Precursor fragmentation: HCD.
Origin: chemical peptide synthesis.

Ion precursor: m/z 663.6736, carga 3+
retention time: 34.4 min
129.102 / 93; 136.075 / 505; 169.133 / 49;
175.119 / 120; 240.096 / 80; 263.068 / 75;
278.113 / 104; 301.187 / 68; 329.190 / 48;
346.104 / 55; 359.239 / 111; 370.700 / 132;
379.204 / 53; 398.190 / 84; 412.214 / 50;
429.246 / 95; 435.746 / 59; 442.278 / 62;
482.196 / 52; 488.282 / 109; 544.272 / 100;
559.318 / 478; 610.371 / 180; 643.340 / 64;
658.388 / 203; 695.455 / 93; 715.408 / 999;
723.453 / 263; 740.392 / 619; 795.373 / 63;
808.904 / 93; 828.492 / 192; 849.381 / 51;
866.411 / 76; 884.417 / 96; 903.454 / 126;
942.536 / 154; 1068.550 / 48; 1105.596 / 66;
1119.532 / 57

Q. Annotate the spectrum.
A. 175.119 y1 +R | 359.239 y3 +AI | 488.282 y4 +E | 559.318 y5 +A | 658.388 y6 +V | 715.408 y7 +G | 828.492 y8 +L | 942.536 y9 +N | 1105.596 y10 +Y | 884.417 b8 | 240.096 b2-H2O | 482.196 b4-H2O | 795.373 b7-H2O | 398.190 b7-H2O++ | 866.411 b8-H2O | 278.113 int. YN | 136.075 imm Y

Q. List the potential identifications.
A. EQNQKNAAYNLGVAEAIR
Match probability: 0.99

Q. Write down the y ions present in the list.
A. y1, y3, y4, y5, y6, y7, y8, y9 and y10.

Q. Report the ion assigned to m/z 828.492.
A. m/z 828.492 corresponds to y8, i.e. the last 8 residues (LGVAEAIR), charge 1+.